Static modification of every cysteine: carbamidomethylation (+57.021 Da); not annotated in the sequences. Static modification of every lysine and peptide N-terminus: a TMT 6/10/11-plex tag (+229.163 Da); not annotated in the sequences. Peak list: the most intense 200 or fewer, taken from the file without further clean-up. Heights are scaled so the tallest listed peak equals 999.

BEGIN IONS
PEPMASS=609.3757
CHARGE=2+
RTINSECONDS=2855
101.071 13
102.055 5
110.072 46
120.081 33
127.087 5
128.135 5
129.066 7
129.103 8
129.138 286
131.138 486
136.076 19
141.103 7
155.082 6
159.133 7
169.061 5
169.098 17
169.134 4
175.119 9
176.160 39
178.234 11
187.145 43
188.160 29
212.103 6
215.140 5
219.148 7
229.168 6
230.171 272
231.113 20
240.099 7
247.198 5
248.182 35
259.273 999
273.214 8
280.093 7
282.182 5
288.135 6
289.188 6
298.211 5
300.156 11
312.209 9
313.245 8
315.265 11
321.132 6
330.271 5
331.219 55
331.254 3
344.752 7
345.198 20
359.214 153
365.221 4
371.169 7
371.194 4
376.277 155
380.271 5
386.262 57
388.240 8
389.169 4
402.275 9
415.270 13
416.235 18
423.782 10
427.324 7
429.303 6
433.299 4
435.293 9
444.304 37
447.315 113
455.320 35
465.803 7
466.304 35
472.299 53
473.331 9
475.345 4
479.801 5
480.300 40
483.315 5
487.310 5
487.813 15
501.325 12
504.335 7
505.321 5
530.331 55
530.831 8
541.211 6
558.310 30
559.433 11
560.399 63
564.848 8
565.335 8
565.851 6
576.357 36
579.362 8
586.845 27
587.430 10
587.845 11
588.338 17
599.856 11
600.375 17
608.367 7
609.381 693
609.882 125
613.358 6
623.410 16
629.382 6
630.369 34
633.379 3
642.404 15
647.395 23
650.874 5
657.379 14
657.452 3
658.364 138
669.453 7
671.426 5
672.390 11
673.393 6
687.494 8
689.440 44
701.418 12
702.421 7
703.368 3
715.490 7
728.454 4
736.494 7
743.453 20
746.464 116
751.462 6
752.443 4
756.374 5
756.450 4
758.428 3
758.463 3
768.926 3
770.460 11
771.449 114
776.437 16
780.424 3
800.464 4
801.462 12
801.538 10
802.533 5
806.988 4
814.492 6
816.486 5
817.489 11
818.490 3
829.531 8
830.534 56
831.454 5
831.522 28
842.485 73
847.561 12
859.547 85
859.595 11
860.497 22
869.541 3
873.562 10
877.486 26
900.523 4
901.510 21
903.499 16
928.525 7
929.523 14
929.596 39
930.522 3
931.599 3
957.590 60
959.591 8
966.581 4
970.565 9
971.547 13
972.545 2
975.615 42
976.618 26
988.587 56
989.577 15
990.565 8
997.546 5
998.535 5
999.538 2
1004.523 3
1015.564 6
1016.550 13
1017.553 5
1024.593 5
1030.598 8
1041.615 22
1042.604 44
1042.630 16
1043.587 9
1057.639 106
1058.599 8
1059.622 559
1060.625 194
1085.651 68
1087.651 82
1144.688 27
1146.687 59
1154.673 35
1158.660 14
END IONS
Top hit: EIGELAK [90%]
Modified residues: only the fixed ones | Elemental formula: C49[13C]8H98N10[15N]2O16 | Matched intensity: 43% | Backbone bonds with an ion: 6 of 6 | From protein: Dihydrolipoyllysine-residue succinyltransferase component of 2-oxoglutarate dehydrogenase complex (odhB, P16263) | Measured neutral mass: 1216.737 Da
Matched peaks: p^2 = 609.381, reporter ion = 131.138, reporter ion = 129.138, intact tag = 230.171, y1 = 376.277, b1 = 359.214, b4 = 658.364, p^2 13C = 609.882, y5 = 746.464, b5 = 771.449, y2 = 447.315, y6 = 859.547, b6 = 842.485, y3 = 560.399, a1 = 331.219, b2 = 472.299, y4 = 689.440, a2 = 444.304, a4 = 630.369, a5 = 743.453, p-H2O^2 = 600.375, a3 = 501.325, internal-IGE = 300.156, a6 = 814.492, y2-H2O = 429.303, reporter ion = 128.135, imm. E = 102.055, y4-H2O = 671.426, internal-GELA = 371.194, y5-H2O = 728.454, y5-NH3^2 = 365.221

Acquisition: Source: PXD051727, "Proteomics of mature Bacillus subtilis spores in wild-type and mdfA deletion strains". The sample comes from Bacillus subtilis PY79. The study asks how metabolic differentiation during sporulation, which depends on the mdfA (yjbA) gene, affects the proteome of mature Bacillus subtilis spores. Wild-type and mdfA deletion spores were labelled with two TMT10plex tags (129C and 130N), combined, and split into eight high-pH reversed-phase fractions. Experimental condition: strain: PY79; material: mature spores; extract: high pH reversed-phase peptide fraction; fraction: 3. The protease used was trypsin. Mass spectrometer: Orbitrap Fusion.